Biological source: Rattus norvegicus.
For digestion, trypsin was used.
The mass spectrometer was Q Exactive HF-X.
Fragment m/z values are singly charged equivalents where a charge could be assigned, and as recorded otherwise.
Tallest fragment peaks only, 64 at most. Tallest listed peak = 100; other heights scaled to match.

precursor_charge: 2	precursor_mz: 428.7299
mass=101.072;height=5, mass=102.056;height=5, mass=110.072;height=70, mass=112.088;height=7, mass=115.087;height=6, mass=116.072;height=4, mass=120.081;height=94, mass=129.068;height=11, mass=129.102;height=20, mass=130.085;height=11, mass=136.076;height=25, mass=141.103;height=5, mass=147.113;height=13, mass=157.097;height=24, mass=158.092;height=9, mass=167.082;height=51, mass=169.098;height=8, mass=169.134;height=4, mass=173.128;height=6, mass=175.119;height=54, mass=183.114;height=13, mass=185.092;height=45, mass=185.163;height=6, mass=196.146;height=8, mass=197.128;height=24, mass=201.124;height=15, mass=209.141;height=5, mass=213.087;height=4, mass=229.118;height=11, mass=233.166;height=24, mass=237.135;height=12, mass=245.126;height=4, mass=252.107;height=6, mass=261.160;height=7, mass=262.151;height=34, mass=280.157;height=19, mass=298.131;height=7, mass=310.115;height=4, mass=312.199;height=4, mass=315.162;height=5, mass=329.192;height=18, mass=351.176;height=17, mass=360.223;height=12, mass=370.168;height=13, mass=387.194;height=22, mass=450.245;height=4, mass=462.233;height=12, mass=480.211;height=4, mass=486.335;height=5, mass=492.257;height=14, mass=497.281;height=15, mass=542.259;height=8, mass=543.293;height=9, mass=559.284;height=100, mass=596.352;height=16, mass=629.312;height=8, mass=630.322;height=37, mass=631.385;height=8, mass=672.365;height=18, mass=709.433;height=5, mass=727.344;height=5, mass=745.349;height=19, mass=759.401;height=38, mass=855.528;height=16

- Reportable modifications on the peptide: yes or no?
  No, none to report.

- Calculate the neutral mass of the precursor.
  Taking the proton mass 1.00728 off the m/z and then multiplying by 2 gives 855.445 Da.

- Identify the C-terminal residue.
  R = arginine.

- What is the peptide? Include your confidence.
  PSLPAESR - confident, 99%

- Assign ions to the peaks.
  102.056 = imm E | 112.088 = imm R-NH3 | 157.097 = a2+ | 158.092 = y1-NH3+ | 167.082 = b2-H2O+ | 175.119 = y1+ | 185.092 = b2+ | 245.126 = y2-NH3+ | 262.151 = y2+ | 462.233 = y4+ | 542.259 = y5-NH3+ | 559.284 = y5+ | 672.365 = y6+ | 759.401 = y7+

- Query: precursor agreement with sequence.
  Referenced to the computed m/z of 428.7298, the error is +0.3 ppm.